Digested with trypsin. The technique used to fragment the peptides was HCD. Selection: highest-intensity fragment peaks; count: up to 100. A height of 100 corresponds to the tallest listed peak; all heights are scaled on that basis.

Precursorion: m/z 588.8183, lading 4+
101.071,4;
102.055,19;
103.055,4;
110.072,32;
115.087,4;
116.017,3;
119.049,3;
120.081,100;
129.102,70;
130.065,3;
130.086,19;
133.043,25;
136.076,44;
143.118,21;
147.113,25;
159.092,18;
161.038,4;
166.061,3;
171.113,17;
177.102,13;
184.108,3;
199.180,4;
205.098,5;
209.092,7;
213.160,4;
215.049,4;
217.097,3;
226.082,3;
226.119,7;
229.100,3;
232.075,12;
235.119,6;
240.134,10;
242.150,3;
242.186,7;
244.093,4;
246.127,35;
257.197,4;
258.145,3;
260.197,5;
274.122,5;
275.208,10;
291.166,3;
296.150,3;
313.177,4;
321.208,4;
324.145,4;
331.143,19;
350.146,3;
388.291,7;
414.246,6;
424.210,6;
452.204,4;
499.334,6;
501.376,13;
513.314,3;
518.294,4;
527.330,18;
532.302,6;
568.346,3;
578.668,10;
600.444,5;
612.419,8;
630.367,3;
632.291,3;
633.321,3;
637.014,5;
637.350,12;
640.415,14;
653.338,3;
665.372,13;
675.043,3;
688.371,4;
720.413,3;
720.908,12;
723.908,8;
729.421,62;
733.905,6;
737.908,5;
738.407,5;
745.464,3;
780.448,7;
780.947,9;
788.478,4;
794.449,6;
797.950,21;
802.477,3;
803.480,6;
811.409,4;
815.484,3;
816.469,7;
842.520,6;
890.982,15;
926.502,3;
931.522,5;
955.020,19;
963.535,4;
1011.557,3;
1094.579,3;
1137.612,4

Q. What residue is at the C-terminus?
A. K (lysine).

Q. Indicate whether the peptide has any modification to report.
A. Yes, carbamidomethylation on C3.

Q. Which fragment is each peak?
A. 147.113 is y1, 630.367 is y6, 816.469 is y8, 963.535 is y9, 729.421 is y14^2+, 797.950 is y15^2+, 532.302 is y15^3+, 890.982 is y16^2+, 926.502 is y17^2+, 955.020 is y18^2+, 637.014 is y18^3+, 1011.557 is y19^2+, 171.113 is b2, 331.143 is b3, 129.102 is y1-H2O, 130.086 is y1-NH3, 258.145 is y2-NH3, 720.413 is y14-H2O^2+, 720.908 is y14-NH3^2+, 1094.579 is b21-H2O^2+, 143.118 is a2, 232.075 is internal-AC[+57.0215], 235.119 is internal-HP, 242.150 is internal-IGA, 246.127 is internal-C[+57.0215]I-CO, 274.122 is internal-C[+57.0215]I, 296.150 is internal-WH-CO, 324.145 is internal-WH, 414.246 is internal-SVAR, 452.204 is internal-GAWH, 101.071 is imm Q, 110.072 is imm H, 120.081 is imm F, 133.043 is imm C(cam), 159.092 is imm W, 637.350 is y18^3+ M+1

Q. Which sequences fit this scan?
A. VAC[+57.0215]IGAWHPARVAFSVARAGQK
ID confidence: very strong, 99%

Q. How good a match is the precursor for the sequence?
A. m/z (calc) = 588.8181; error = +0.3 ppm.

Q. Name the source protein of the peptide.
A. Large ribosomal subunit protein uL3 (Rpl3, P27659), residues 251 to 272.